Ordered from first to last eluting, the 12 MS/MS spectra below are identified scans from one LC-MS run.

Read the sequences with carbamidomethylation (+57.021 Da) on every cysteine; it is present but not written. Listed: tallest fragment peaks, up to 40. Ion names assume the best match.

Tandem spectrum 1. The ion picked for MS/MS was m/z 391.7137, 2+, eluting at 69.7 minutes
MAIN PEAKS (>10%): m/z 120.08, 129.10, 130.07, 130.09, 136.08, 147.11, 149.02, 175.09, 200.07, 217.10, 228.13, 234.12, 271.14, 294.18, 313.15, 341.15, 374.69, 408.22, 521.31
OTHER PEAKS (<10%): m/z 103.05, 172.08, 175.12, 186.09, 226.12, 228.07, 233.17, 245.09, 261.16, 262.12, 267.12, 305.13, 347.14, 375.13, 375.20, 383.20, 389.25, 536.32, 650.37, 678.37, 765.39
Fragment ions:
F immonium	120.08
y1-H2O	129.10
y1-NH3	130.09
y1	147.11
b3	228.13
y2	294.18
precursor-NH3^2+	383.20
y3	408.22
Peptide call: GGLFNFK
Est. probability: 0.95
Intensity explained: 44%
Bonds covered: 4 of 6
Residues whose order the peaks leave open: G1-L3

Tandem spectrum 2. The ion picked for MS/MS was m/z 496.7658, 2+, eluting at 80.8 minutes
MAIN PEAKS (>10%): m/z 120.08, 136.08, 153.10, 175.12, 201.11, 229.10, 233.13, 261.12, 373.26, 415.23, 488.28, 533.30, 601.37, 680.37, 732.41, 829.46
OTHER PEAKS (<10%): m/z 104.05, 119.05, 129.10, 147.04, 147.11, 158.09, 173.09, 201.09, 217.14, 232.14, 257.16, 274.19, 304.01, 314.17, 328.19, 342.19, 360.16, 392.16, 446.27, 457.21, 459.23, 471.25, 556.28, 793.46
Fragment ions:
M immonium	104.05
Y immonium	136.08
y1-NH3	158.09
y1	175.12
int PM-CO	201.11
int PM	229.10
a2	233.13
y2-NH3	257.16
b2	261.12
y2	274.19
int IDV	328.19
int PMI	342.19
int MID	360.16
y3	373.26
b3	392.16
y7^2+	415.23
int PMID	457.21
int MIDV	459.23
y4-NH3	471.25
y4	488.28
int PMIDV	556.28
y5	601.37
y6	732.41
y7	829.46
Peptide call: YPMIDVVR
Est. probability: 0.99
Intensity explained: 82%
Bonds covered: 7 of 7
Residues whose order the peaks leave open: none
Apparently also in the isolation window: EALFSTLGR/2 at m/z 497.27, with b2 201.09, y2 232.14, b3 314.17, y4 446.27, y5 533.30, y6 680.37, y7 793.46

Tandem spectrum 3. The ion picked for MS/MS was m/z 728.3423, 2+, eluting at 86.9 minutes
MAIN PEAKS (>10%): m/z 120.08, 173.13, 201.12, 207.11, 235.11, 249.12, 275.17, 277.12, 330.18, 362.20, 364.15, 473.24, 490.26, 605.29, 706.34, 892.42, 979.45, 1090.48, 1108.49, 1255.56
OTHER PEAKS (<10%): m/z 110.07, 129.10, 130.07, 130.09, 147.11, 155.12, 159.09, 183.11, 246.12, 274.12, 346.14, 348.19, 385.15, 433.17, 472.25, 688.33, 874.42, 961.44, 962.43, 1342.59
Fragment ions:
F immonium	120.08
y1-H2O	129.10
y1-NH3	130.09
y1	147.11
W immonium	159.09
a2	173.13
b2-H2O	183.11
b2	201.12
int SF-CO	207.11
int SF	235.11
int SW-CO	246.12
int FE-CO	249.12
int SW	274.12
y3	275.17
int FE	277.12
b3-H2O	330.18
int SFE-H2O	346.14
b3	348.19
y4	362.20
int SFE	364.15
y5-H2O	472.25
y5-NH3	473.24
y5	490.26
y6	605.29
y7-H2O	688.33
y7	706.34
y8	892.42
y9-H2O	961.44
y9	979.45
y10-H2O	1090.48
y10	1108.49
y11	1255.56
y12	1342.59
Peptide call: LSFESWTDQSGAK
Est. probability: 0.99
Intensity explained: 96%
Bonds covered: 11 of 12
Residues whose order the peaks leave open: G11-A12

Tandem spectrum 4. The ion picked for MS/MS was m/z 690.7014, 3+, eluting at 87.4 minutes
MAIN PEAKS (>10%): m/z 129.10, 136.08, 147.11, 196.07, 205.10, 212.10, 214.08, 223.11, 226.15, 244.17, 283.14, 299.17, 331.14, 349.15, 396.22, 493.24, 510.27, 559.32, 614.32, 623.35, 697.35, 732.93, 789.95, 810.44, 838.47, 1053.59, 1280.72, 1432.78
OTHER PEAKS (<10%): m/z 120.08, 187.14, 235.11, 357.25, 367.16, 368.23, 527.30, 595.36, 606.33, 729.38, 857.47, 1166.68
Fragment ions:
y1-H2O	129.10
Y immonium	136.08
y1	147.11
int PN	212.10
b3-H2O	214.08
y2-H2O	226.15
y2	244.17
int PNA	283.14
int NAL	299.17
y3	357.25
int PNAL	396.22
int PNALN	510.27
y9^2+	527.30
int PNALNL	623.35
int PVKENE	697.35
y6	729.38
y13^2+	732.93
y14^2+	789.95
y15^2+	838.47
y7	857.47
y9	1053.59
y10	1166.68
y11	1280.72
Peptide call: GSSYPNALNLPVKENELPK
Est. probability: 0.99
Intensity explained: 70%
Bonds covered: 11 of 18
Residues whose order the peaks leave open: G1-Y4, A7-L8, P11-V12, E14-E16

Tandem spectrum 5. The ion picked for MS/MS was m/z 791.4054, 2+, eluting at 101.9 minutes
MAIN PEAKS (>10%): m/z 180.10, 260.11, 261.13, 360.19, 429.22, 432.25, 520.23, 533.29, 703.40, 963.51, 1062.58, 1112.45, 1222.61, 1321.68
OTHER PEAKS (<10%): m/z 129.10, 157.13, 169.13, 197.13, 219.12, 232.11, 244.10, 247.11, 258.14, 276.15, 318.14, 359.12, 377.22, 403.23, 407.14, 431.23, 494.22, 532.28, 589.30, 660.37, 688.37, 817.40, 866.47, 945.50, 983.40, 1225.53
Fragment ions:
y1-H2O	129.10
b2-CH4SO	197.13
int M[Oxidation]V-CO	219.12
int VC-CO	232.11
int M[Oxidation]V	247.11
y2-H2O	258.14
int VC	260.11
b2	261.13
y2	276.15
int PYG	318.14
b3	360.19
int M[Oxidation]VC	407.14
int PYGL	431.23
y4	432.25
b4	520.23
int PYGLT	532.28
y5	533.29
int PYGLTG	589.30
y7	703.40
y8	866.47
y9-H2O	945.50
y9	963.51
y10	1062.58
y11	1222.61
y12	1321.68
Peptide call: IM[Oxidation]VCVPYGLTGVEK
Est. probability: 0.99
Intensity explained: 68%
Bonds covered: 9 of 13
Residues whose order the peaks leave open: I1-M2, G8-L9, G11-V12, E13-K14

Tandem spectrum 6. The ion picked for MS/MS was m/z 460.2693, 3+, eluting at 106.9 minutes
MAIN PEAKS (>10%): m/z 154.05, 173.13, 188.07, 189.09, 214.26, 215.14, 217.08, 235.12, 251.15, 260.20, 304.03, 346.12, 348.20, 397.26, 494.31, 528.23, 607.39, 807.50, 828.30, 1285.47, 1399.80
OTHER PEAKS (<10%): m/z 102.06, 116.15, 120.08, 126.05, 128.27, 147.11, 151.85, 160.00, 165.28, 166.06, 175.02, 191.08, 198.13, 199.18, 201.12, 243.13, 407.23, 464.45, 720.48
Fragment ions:
E immonium	102.06
y1	147.11
int LS-CO	173.13
a2	189.09
int LS	201.12
int EL-CO	215.14
b2	217.08
int PH	235.12
int EL	243.13
int HI	251.15
y2	260.20
b3	346.12
int IPH	348.20
y3	397.26
y4	494.31
y5	607.39
y6	720.48
y7	807.50
Peptide call: SEELLSIIPHIK
Est. probability: 0.99
Intensity explained: 66%
Bonds covered: 9 of 11
Residues whose order the peaks leave open: S1-E2

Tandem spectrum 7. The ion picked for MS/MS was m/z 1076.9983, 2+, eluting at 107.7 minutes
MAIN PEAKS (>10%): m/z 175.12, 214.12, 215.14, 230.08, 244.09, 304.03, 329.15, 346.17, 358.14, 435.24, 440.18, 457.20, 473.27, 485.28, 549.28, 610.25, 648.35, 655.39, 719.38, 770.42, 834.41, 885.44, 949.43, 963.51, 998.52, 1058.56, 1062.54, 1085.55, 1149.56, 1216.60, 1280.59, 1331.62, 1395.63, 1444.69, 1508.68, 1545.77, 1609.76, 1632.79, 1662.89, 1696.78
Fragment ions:
y1	175.12
b2	214.12
int TI	215.14
int ND	230.08
int DQ	244.09
b3	329.15
int NDQ	358.14
y3	435.24
b4-NH3	440.18
b4	457.20
y4-CH4SO	485.28
y4	549.28
y5	648.35
y6-CH4SO	655.39
y6	719.38
y7-CH4SO	770.42
y7	834.41
y8-CH4SO	885.44
y8	949.43
y9-CH4SO	998.52
y9	1062.54
y10-CH4SO	1085.55
y10	1149.56
y11-CH4SO	1216.60
y11	1280.59
y12-CH4SO	1331.62
y12	1395.63
y13	1508.68
y14	1609.76
y15-CH4SO	1632.79
y15	1696.78
Peptide call: VNDQSTIDMSIDDAVNLM[Oxidation]R
Est. probability: 0.99
Intensity explained: 81%
Bonds covered: 16 of 18
Residues whose order the peaks leave open: V1-N2, L17-M18

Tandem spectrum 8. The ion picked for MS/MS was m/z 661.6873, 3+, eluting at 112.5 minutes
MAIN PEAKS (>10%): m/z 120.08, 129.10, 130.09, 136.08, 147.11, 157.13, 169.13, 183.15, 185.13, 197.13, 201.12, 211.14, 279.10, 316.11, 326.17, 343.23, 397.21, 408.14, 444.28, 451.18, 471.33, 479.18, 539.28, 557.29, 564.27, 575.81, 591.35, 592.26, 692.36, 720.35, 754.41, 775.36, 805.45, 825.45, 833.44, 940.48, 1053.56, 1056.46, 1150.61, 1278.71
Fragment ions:
F immonium	120.08
y1-H2O	129.10
y1-NH3	130.09
Y immonium	136.08
y1	147.11
a2	157.13
b2	185.13
y4	471.33
y14^3+	557.29
a5	564.27
b5	592.26
y11	1278.71
Peptide call: IAEDYIPLDAYFTPVKK
Est. probability: 0.90
Intensity explained: 24%
Bonds covered: 6 of 16
Residues whose order the peaks leave open: I1-A2, D4-Y5, P7-T13, P14-K16

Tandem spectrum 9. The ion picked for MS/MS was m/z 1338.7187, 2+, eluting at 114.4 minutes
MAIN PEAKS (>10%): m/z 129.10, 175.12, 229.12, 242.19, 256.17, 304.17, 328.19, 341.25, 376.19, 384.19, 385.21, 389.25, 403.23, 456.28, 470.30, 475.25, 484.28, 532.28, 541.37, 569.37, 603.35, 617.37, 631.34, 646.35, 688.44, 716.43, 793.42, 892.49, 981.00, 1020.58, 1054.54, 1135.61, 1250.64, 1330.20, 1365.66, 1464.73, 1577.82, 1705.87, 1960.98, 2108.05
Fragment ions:
y1	175.12
int VE	229.12
b2	242.19
int VEV	328.19
b3	341.25
int EVF	376.19
int PSAQ	384.19
y3	389.25
int KVEV	456.28
b4	470.30
int VEVF	475.25
a5	541.37
b5	569.37
y5	646.35
a6	688.44
b6	716.43
y6	793.42
y7	892.49
y17^2+	981.00
y8	1020.58
y18^2+	1054.54
y9	1135.61
y10	1250.64
precursor-NH3^2+	1330.20
y11	1365.66
y12	1464.73
y13	1577.82
y14	1705.87
Peptide call: IKVEVFPSAQLVDDDKVFQELTR
Est. probability: 0.98
Intensity explained: 67%
Bonds covered: 17 of 22
Residues whose order the peaks leave open: I1-K2, P7-A9, Q19-E20, L21-T22

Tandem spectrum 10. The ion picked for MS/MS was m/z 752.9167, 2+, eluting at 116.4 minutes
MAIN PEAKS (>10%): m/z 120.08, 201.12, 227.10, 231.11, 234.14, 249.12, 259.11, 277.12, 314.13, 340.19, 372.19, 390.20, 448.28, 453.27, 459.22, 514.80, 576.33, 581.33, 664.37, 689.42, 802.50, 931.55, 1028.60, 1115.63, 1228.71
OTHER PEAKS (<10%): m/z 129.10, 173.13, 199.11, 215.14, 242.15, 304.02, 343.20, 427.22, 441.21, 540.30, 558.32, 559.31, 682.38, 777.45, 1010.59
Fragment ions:
F immonium	120.08
y1-H2O	129.10
int LS-CO	173.13
int PE-CO	199.11
int LS	201.12
int TL	215.14
int PE	227.10
y2	234.14
int LQ	242.15
a2	249.12
b2-H2O	259.11
b2	277.12
int SPE	314.13
int PEI	340.19
int LQT	343.20
b3-H2O	372.19
b3	390.20
int LSPE	427.22
y4	448.28
int PEIL	453.27
b4-H2O	459.22
y9^2+	514.80
y10^2+	558.32
y5-NH3	559.31
y5	576.33
int PEILQ	581.33
int PEILQT	682.38
y6	689.42
y7	802.50
y8	931.55
y9-H2O	1010.59
y9	1028.60
y10	1115.63
y11	1228.71
Peptide call: EFLSPEILQTLSK
Est. probability: 0.99
Intensity explained: 91%
Bonds covered: 9 of 12
Residues whose order the peaks leave open: E1-F2, T10-L11, S12-K13

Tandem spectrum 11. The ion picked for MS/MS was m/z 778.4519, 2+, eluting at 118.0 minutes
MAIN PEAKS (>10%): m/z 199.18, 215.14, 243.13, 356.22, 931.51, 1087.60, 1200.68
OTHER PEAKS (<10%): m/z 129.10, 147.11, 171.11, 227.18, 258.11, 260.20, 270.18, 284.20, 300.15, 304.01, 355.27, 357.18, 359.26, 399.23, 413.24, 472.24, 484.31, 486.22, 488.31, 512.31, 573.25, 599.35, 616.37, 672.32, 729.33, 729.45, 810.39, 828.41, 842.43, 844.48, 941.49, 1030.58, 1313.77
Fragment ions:
y1-H2O	129.10
y1	147.11
int IG	171.11
int II-CO	199.18
a2	215.14
int II	227.18
b2	243.13
int QE	258.11
y2	260.20
int IGV	270.18
int IIG	284.20
b3	356.22
int DIQ	357.18
y3	359.26
int EIIG	413.24
int DIQE	486.22
y4	488.31
y5-NH3	599.35
y5	616.37
y6	729.45
y7	844.48
y8	931.51
y9	1030.58
y10	1087.60
y11	1200.68
y12	1313.77
Peptide call: LEIIGVSDIQEVLK
Est. probability: 0.99
Intensity explained: 87%
Bonds covered: 12 of 13
Residues whose order the peaks leave open: L1-E2

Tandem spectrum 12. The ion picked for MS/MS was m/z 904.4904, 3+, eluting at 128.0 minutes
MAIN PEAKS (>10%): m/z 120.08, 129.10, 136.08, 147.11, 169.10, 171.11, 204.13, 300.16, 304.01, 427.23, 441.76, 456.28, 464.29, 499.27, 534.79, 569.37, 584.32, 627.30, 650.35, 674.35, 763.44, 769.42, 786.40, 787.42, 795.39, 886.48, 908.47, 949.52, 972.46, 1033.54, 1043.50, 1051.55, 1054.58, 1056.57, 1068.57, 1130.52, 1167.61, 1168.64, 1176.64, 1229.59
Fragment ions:
F immonium	120.08
y1-H2O	129.10
Y immonium	136.08
y1	147.11
y2	204.13
int IGE	300.16
b4	456.28
y4	464.29
b5	569.37
y6	650.35
y7	763.44
b20-NH3^2+	1051.55
y22-NH3^2+	1176.64
Peptide call: DKVIIPYETSEFIGGLSVIGEFLGK
Est. probability: 0.90
Intensity explained: 35%
Bonds covered: 7 of 24
Residues whose order the peaks leave open: D1-I4, P6-V18, G20-E21, F22-L23

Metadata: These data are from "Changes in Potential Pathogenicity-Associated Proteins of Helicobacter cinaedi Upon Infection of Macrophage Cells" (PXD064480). The material is from Helicobacter cinaedi CCUG 18818 = ATCC BAA-847. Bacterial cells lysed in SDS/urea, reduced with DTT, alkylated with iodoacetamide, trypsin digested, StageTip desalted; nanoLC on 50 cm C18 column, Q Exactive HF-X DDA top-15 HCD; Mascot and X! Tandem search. Sample details: strain: ATCC BAA-847. The digesting enzyme was trypsin.